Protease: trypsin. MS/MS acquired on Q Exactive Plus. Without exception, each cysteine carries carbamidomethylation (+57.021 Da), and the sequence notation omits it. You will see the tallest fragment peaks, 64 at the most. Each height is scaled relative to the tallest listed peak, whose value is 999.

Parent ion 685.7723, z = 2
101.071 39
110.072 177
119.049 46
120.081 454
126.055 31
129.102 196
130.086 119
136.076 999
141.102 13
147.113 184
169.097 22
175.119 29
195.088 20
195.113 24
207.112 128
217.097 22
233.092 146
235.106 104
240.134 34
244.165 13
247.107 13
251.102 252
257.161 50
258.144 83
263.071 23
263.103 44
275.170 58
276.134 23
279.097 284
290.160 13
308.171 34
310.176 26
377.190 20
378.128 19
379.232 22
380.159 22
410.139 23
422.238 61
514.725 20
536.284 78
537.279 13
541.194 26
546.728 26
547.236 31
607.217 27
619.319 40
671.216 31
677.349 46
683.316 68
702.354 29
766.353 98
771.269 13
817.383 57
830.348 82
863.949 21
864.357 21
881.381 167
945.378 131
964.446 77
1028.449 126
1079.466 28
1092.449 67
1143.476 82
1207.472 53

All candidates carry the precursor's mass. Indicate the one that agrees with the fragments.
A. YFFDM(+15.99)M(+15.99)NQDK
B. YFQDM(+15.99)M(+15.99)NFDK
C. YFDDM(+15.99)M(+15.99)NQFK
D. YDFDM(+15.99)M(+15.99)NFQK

It is D, YDFDM(+15.99)M(+15.99)NFQK. Looking at matched b and y ions, we get 2 for A, 2 for B, 8 for C and 12 for D.

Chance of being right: 99%
Assignments:
y1: 147.113
y2: 275.170
y3: 422.238
y4: 536.284
y5: 683.316
y6: 830.348
y7: 945.378
y8: 1092.449
y8^2+: 546.728
y9: 1207.472
b2: 279.097
b4: 541.194
y1-H2O: 129.102
y1-NH3: 130.086
y2-H2O: 257.161
y2-NH3: 258.144
y5-CH4SO: 619.319
y6-CH4SO: 766.353
y7-CH4SO: 881.381
y8-CH4SO: 1028.449
y8-CH4SO^2+: 514.725
y9-CH4SO: 1143.476
a2: 251.102
int DF-CO: 235.106
int DM(+15.99): 263.071
int DF: 263.103
int FQ: 276.134
int DFD: 378.128
int FDM(+15.99): 410.139
imm(Q): 101.071
imm(F): 120.081
imm(Y): 136.076